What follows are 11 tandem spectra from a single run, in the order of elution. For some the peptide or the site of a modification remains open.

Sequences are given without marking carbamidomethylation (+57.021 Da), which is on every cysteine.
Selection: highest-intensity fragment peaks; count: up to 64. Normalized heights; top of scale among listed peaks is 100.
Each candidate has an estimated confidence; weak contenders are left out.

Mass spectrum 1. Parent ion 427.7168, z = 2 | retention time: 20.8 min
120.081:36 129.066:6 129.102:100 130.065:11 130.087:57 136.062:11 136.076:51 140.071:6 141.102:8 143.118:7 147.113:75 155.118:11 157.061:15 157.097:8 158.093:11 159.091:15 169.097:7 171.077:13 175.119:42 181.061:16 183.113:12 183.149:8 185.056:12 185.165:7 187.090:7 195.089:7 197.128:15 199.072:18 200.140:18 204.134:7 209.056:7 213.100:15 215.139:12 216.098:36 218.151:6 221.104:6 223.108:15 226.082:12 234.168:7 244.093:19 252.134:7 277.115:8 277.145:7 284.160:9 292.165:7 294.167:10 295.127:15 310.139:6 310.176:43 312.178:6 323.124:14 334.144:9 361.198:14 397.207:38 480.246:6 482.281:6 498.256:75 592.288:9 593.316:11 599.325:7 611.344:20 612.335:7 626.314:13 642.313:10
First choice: NEITSYK (prob. 0.98)
Calculated mass: 853.4181 Da
Bonds covered: 5 of 6
Observed mass: 853.419 Da
Residues the ladder does not order: N1-E2
Labelled peaks: y1-H2O 129.102, y1-NH3 130.087, imm Y 136.076, y1 147.113, a2 216.098, b2-H2O 226.082, b2 244.093, y2-H2O 292.165, y2 310.176, y3 397.207, y4-H2O 480.246, y4 498.256, y5 611.344

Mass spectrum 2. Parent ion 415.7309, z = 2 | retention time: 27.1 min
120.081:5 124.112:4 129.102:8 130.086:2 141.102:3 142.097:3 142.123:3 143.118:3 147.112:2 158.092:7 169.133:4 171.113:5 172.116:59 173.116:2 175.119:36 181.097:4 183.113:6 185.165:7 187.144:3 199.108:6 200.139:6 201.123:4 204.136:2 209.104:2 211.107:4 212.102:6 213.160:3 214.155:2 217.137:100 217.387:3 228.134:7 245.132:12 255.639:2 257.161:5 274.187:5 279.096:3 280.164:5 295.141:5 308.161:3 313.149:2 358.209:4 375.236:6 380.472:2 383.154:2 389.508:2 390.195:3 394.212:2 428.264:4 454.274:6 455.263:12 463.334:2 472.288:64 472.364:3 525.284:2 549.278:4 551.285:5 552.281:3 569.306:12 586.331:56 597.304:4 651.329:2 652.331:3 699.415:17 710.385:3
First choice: MLNPTVR (prob. 0.99)
Calculated mass: 829.4480 Da
Bonds covered: 6 of 6
Observed mass: 829.447 Da
Residues the ladder does not order: none
Labelled peaks: y1-NH3 158.092, int. PT-CO 171.113, y1 175.119, int. PT-H2O 181.097, int. TV-H2O 183.113, int. PT 199.108, int. TV 201.123, int. NP 212.102, a2 217.137, y4-NH3 2+ 228.134, b2 245.132, y2-NH3 257.161, y2 274.187, int. NPT-H2O 295.141, int. NPT 313.149, y3-NH3 358.209, y3 375.236, y4-H2O 454.274, y4-NH3 455.263, y4 472.288, y5-NH3 569.306, y5 586.331, y6 699.415

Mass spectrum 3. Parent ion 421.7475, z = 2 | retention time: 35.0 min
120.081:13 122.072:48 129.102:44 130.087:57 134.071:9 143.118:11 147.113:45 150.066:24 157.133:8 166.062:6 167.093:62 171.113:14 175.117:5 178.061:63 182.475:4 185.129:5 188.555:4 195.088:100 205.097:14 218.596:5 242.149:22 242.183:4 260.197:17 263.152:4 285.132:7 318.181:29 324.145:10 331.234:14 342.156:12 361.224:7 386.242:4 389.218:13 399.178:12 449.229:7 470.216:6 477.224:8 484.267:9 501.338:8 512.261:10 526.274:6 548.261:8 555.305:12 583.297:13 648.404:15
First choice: GHFGLALK (prob. 0.99)
Calculated mass: 841.4810 Da
Bonds covered: 6 of 7
Observed mass: 841.480 Da
Residues the ladder does not order: G1-H2
Labelled peaks: imm F 120.081, y1-H2O 129.102, y1-NH3 130.087, int. GL-CO 143.118, y1 147.113, int. LA-CO 157.133, a2 167.093, int. GL 171.113, int. LA 185.129, b2 195.088, int. FG 205.097, int. GLA 242.149, y2 260.197, int. HF 285.132, int. FGL 318.181, b3-H2O 324.145, y3 331.234, b3 342.156, int. FGLA 389.218, b4 399.178, a5 484.267, y5 501.338, b5 512.261, a6 555.305, b6 583.297, y6 648.404

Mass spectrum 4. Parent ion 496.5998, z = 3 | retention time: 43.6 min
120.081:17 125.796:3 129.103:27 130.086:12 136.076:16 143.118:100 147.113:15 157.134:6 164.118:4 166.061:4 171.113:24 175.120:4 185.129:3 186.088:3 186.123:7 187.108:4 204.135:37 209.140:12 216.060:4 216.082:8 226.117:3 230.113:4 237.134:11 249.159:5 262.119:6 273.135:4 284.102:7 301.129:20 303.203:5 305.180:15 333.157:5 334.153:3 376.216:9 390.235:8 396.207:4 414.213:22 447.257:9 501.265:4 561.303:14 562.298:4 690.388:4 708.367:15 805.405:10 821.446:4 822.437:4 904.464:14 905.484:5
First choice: GIIYHVDATQSVGK (prob. 0.99)
Calculated mass: 1486.7780 Da
Bonds covered: 7 of 13
Observed mass: 1486.778 Da
Residues the ladder does not order: G1-I2, I3-Y4, H5-V6, D7-Q10
Labelled peaks: y1-H2O 129.103, y1-NH3 130.086, imm Y 136.076, a2 143.118, y1 147.113, b2 171.113, y2-H2O 186.123, y2-NH3 187.108, y2 204.135, int. HV-CO 209.140, int. TQ 230.113, int. HV 237.134, int. YH-CO 273.135, int. YH 301.129, y3 303.203, y4 390.235, int. IYH 414.213, b4 447.257, y5-NH3 501.265, y8 805.405

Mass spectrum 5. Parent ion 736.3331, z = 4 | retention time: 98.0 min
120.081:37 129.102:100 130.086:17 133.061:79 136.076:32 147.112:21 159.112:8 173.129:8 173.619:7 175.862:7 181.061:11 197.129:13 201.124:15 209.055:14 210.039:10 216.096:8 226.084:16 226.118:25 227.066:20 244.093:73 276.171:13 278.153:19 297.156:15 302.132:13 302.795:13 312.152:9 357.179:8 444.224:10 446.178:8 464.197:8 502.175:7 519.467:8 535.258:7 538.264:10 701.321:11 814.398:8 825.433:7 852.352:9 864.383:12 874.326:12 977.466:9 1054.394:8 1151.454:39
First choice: DQLSVDVHYYPQAFKPSDSDDEQMK (prob. 0.90)
Calculated mass: 2941.3076 Da
Bonds covered: 8 of 24
Observed mass: 2941.303 Da
Residues the ladder does not order: D1-Q2, S4-K15, S17-D18, S19-D21, E22-Q23
Labelled peaks: imm F 120.081, y1-H2O 129.102, y1-NH3 130.086, imm Y 136.076, y1 147.112, int. LS-CO 173.129, int. LS 201.124, a2 216.096, b2-H2O 226.084, int. PQ 226.118, b2-NH3 227.066, b2 244.093, int. FK 276.171, y2 278.153, int. PQA 297.156, b3 357.179, int. PQAF 444.224, int. HYY 464.197, int. PSDSD 502.175, y4 535.258, y7 852.352, y9 1054.394, y10 1151.454

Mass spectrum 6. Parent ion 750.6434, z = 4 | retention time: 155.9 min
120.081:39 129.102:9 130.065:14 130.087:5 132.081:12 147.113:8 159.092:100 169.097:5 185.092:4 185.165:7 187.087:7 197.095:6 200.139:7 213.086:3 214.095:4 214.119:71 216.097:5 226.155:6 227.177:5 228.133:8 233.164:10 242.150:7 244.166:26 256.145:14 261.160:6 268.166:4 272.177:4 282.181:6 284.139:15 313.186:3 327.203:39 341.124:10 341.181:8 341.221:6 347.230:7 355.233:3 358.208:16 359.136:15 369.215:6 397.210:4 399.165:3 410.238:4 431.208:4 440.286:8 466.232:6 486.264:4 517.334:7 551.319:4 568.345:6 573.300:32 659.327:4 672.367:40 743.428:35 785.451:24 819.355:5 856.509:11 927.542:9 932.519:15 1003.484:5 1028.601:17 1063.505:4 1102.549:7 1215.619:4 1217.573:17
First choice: VNILQPGPGVGGHCIAVDPWFIVSQNPK (prob. 0.90)
Calculated mass: 2998.5487 Da
Bonds covered: 12 of 27
Observed mass: 2998.544 Da
Residues the ladder does not order: V1-N2, P6-W20
Labelled peaks: imm F 120.081, y1-H2O 129.102, y1-NH3 130.087, y1 147.113, imm W 159.092, int. DP-CO 185.092, b2-NH3 197.095, int. NI-CO 200.139, int. DP 213.086, b2 214.119, int. SQ 216.097, y2-H2O 226.155, int. IL 227.177, int. NI 228.133, int. FI-CO 233.164, int. LQ 242.150, y2 244.166, int. PW-CO 256.145, int. FI 261.160, int. PW 284.139, b3 327.203, y3-NH3 341.181, int. ILQ 355.233, y3 358.208, int. DPW 399.165, int. PWF 431.208, b4 440.286, y4 486.264, b5-NH3 551.319, b5 568.345, y5 573.300, y6 672.367, y7 785.451, y8 932.519
Apparently also in the isolation window: GDWLTALPEGLSLK (2+, m/z 750.41): y3 347.230, b3 359.136, y5 517.334, y7 743.428, y8 856.509, y10 1028.601

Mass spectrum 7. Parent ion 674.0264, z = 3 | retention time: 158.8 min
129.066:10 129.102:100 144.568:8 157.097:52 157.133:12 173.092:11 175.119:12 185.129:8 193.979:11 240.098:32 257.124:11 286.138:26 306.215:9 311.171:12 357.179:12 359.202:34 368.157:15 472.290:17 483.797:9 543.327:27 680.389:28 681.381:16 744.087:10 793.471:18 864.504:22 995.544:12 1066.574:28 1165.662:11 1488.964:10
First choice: GVEALEQQVAMALHALPSR (prob. 0.99)
Calculated mass: 2019.0571 Da
Bonds covered: 13 of 18
Observed mass: 2019.057 Da
Residues the ladder does not order: G1-V2, L5-Q8, P17-S18
Labelled peaks: a2 129.102, b2 157.097, int. AL-CO 157.133, y1 175.119, int. AL 185.129, int. QQ 257.124, b3 286.138, b4 357.179, y3 359.202, y4 472.290, y5 543.327, y6 680.389, y7 793.471, y8 864.504, y9 995.544, y10 1066.574, y11 1165.662

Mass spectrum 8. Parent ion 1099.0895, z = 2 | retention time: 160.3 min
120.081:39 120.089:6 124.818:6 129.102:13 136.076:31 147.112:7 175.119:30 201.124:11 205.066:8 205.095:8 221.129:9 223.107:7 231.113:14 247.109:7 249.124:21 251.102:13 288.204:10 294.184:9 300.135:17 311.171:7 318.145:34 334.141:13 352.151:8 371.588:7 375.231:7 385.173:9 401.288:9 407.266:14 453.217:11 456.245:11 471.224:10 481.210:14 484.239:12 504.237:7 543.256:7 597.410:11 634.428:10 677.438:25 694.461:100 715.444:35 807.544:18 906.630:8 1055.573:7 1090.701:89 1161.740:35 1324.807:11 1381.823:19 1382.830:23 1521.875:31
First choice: FTSYIGM[Oxidation]GYAPSVLPPVILR (prob. 0.99)
Calculated mass: 2196.1653 Da
Bonds covered: 11 of 19
Observed mass: 2196.164 Da
Residues the ladder does not order: F1-T2, S3-M7, P11-V13, P16-V17
Labelled peaks: imm F 120.081, imm Y 136.076, y1 175.119, int. GM[Oxidation] 205.066, a2 221.129, int. SY-CO 223.107, b2-H2O 231.113, b2 249.124, int. SY 251.102, y2 288.204, int. PPV 294.184, b3-H2O 318.145, int. TSY-H2O 334.141, int. TSY 352.151, y3 401.288, int. VLPP 407.266, b4-H2O 481.210, y5 597.410, y6-NH3 677.438, y6 694.461, y7 807.544, y10 1090.701, y11 1161.740, y12 1324.807, y13 1381.823, y13 isotope 1382.830, y15-CH4SO 1521.875

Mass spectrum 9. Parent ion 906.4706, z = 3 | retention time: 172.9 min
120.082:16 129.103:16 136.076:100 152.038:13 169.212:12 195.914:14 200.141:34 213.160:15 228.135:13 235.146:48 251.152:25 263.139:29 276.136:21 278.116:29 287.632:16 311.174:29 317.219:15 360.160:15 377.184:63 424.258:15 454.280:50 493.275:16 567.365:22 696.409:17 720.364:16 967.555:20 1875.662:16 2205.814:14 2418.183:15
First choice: VYNIGNGSPVNLMDYISALEIHLGK (prob. 0.90)
Calculated mass: 2716.3894 Da
Bonds covered: 7 of 24
Observed mass: 2716.390 Da
Residues the ladder does not order: V1-Y2, I4-I16, S17-L19, L23-K25
Labelled peaks: y1-H2O 129.103, imm Y 136.076, int. NI-CO 200.141, int. NI 228.135, a2 235.146, int. IH 251.152, b2 263.139, int. YN 278.116, int. PVN 311.174, y3 317.219, b3-NH3 360.160, b3 377.184, int. PVNL 424.258, y4 454.280, y5 567.365, y6 696.409, y9 967.555

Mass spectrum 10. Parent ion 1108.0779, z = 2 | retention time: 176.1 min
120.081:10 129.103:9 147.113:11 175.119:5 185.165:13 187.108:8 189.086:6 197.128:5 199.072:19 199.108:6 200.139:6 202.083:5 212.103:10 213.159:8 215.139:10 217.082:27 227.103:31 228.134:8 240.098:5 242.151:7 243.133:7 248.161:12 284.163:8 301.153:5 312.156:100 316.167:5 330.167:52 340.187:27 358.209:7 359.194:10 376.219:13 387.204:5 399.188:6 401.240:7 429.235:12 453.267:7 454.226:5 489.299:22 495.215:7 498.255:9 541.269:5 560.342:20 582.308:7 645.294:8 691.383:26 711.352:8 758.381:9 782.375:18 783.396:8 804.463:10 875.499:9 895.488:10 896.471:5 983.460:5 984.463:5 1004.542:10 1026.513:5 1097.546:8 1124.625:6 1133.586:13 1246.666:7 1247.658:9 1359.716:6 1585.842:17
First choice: DTLVSNPEILEEAIMALQTK (prob. 0.99)
Calculated mass: 2214.1454 Da
Bonds covered: 15 of 19
Observed mass: 2214.141 Da
Residues the ladder does not order: D1-T2, S5-N6, P7-I9
Labelled peaks: y1-H2O 129.103, y1 147.113, int. LV-CO 185.165, int. VS 187.108, a2 189.086, int. TL-H2O 197.128, b2-H2O 199.072, int. PE-CO 199.108, int. SN 202.083, int. NP 212.103, int. LV 213.159, int. TL 215.139, b2 217.082, int. PE 227.103, int. LQ 242.151, int. EI 243.133, y2 248.161, int. VSN 301.153, b3-H2O 312.156, int. AIM 316.167, b3 330.167, int. PEI 340.187, y3-H2O 358.209, y3-NH3 359.194, y3 376.219, int. AIMA 387.204, a4 401.240, b4 429.235, int. NPEI 454.226, y4 489.299, b5-H2O 498.255, y5 560.342, y6 691.383, int. PEILEE 711.352, y7 804.463, y8 875.499, y9 1004.542, y10 1133.586, y11 1246.666, y11 isotope 1247.658, y14 1585.842

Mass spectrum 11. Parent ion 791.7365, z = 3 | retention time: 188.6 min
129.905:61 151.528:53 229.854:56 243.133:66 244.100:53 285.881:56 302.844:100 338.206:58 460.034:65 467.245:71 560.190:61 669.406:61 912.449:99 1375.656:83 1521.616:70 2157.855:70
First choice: [Gln->pyro-Glu]-QILEAAPDDIDALIYVTSWTR (prob. 0.60)
Observed mass: 2372.188 Da
Labelled peaks: b3 338.206, b4 467.245, y7 912.449

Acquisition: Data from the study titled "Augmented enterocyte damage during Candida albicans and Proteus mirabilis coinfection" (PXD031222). Species listed for the study: Candida albicans and Proteus mirabilis HI4320. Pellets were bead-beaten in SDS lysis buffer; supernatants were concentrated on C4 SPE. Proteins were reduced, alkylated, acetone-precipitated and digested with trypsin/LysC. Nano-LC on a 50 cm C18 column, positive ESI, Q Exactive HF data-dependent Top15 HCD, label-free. Sample details: strain: HI4320; medium: KBM cell culture medium; treatment: none (unconditioned medium); time: 5 h. The digestion used trypsin. Instrument: Q Exactive HF.